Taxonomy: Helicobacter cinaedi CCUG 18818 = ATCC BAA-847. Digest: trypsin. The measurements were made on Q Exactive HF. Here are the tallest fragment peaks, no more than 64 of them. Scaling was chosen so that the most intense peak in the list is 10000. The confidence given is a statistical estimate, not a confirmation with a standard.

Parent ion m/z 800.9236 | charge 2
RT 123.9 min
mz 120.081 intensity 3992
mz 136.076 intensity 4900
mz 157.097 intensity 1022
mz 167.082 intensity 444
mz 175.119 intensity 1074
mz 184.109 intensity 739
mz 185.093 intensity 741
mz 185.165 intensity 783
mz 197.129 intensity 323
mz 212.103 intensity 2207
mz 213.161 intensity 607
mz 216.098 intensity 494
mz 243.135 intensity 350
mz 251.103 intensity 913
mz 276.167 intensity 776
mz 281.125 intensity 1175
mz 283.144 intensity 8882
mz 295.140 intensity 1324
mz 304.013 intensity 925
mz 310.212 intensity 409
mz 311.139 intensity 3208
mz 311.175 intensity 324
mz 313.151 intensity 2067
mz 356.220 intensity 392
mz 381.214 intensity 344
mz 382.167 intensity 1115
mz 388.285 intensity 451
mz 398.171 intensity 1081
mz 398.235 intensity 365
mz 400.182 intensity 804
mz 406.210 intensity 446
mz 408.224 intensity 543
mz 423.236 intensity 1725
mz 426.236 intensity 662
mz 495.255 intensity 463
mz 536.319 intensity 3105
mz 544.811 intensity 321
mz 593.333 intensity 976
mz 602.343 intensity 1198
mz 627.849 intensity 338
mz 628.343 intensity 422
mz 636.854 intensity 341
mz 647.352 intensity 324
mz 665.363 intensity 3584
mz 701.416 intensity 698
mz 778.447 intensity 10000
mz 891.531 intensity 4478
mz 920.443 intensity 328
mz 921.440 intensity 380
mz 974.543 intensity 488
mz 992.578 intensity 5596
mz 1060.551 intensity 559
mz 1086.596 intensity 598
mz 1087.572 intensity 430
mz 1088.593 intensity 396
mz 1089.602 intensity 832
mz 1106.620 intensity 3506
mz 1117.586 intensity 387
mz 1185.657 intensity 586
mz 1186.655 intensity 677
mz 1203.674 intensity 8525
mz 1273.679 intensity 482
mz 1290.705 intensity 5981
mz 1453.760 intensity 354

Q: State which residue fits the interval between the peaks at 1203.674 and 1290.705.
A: Subtraction gives 87.031, which matches the residue mass of serine (S) (87.032).

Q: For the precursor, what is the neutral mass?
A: The m/z less the proton mass (1.00728), all multiplied by 2, is 1599.833 Da.

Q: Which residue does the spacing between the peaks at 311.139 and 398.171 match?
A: The match is serine (S): gap 87.032, residue mass 87.032.

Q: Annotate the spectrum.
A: 175.119 y1 +R | 276.167 y2 +T | 423.236 y3 +F | 536.319 y4 +L | 665.363 y5 +E | 778.447 y6 +L | 891.531 y7 +I | 992.578 y8 +T | 1106.620 y9 +N | 1203.674 y10 +P | 602.343 y10++ | 1290.705 y11 +S | 1453.760 y12 +Y | 311.139 b2 +FY | 398.171 b3 +S | 406.210 y3-NH3 | 647.352 y5-H2O | 381.214 y6-NH3++ | 1089.602 y9-NH3 | 544.811 y9-H2O++ | 1185.657 y10-H2O | 1186.655 y10-NH3 | 593.333 y10-H2O++ | 1273.679 y11-NH3 | 636.854 y11-H2O++ | 283.144 a2 | 157.097 int(SP-CO) | 167.082 int(SP-H2O) | 184.109 int(PN-CO) | 185.093 int(SP) | 212.103 int(PN) | 216.098 int(NT) | 243.135 int(LE) | 251.103 int(YS) | 295.140 int(PNT-H2O) | 313.151 int(PNT) | 356.220 int(ILE) | 400.182 int(SPNT) | 426.236 int(PNTI) | 120.081 Imm-F | 136.076 Imm-Y

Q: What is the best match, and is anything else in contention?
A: FYSPNTILELFTR
ID confidence: 0.99